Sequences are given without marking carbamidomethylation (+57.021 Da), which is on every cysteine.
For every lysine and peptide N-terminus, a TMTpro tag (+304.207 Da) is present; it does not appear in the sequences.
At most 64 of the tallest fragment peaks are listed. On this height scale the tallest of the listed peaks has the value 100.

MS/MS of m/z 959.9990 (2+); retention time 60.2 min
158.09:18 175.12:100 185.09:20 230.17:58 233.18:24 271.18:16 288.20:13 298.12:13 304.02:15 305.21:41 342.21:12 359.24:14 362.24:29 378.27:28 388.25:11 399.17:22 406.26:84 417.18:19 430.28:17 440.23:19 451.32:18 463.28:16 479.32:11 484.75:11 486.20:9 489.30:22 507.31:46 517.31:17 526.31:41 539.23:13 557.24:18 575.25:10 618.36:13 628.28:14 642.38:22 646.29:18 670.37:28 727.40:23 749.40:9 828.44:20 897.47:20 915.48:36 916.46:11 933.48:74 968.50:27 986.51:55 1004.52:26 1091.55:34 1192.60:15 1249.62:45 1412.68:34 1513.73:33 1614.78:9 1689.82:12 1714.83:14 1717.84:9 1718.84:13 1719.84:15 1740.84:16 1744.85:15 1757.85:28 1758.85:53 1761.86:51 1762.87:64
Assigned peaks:
158.09 → y1-NH3
175.12 → y1
185.09 → PS internal
271.18 → y2-NH3
288.20 → y2
305.21 → whole tag
342.21 → y3-NH3
359.24 → y3
378.27 → a1
406.26 → b1
417.18 → PSMT internal
430.28 → y4
479.32 → a2
489.30 → b2-H2O
507.31 → b2
517.31 → y5
575.25 → PSMTSA internal
618.36 → y6
642.38 → a3
670.37 → b3
727.40 → b4
749.40 → y7
828.44 → b5
897.47 → b6-H2O
915.48 → b6
916.46 → y9-NH3
933.48 → y9
968.50 → b7-H2O
986.51 → b7
1004.52 → y10
1091.55 → y11
1192.60 → y12
1249.62 → y13
1412.68 → y14
1513.73 → y15
Assignment: TTYGTSAPSMTSAALR
Probability: 99%
Not ruled out: none
Elemental formula: C75[13C]7H136N20[15N]2O28S
Monoisotopic mass: 1917.9791 Da
Bond coverage: 14 of 15
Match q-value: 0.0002
Protein match: Aflatoxin B1 aldehyde reductase member 2 (Akr7a2, Q8CG45)
Protein positions: 290-305
Taxon: Rattus norvegicus
Measured neutral mass: 1917.983 Da

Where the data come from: Species sampled: Rattus norvegicus. Sample conditions: strain: Wistar (RjHan:WI), male; material: liver; fraction: 1. Cleavage enzyme: trypsin. Spectra were acquired by HCD fragmentation; the instrument was Q Exactive HF.